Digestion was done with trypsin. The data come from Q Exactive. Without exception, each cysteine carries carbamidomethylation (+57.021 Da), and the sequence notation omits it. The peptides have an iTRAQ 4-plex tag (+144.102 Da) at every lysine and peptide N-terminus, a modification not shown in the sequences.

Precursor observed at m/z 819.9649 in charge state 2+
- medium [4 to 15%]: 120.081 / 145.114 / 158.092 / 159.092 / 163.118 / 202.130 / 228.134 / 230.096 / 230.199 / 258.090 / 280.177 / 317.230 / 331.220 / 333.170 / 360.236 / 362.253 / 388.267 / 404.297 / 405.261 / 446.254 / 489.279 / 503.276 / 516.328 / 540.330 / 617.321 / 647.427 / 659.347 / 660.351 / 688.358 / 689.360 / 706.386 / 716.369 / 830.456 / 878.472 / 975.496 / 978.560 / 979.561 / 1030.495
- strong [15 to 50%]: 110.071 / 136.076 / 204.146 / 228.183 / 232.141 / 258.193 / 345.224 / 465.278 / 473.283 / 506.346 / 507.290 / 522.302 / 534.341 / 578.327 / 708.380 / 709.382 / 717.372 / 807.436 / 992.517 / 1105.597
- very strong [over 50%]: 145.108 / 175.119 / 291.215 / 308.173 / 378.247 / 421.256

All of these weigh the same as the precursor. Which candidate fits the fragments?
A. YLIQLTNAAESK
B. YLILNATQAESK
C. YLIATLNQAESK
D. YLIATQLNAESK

Which one? B, YLILNATQAESK. Matched b and y ions by option: 9 for A, 13 for B, 9 for C and 8 for D.

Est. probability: 0.99
Peak annotations: imm(Y) (136.076), intact tag (145.108), internal LN (228.134), a1 (280.177), y1 (291.215), b1 (308.173), y2-H2O (360.236), y2 (378.247), b2 (421.256), y3-H2O (489.279), a3 (506.346), y3 (507.290), b3-H2O (516.328), b3 (534.341), y4 (578.327), b4 (647.427), y5-NH3 (689.360), y5 (706.386), y6 (807.436), y7 (878.472), y8-NH3 (975.496), y8 (992.517), y9 (1105.597)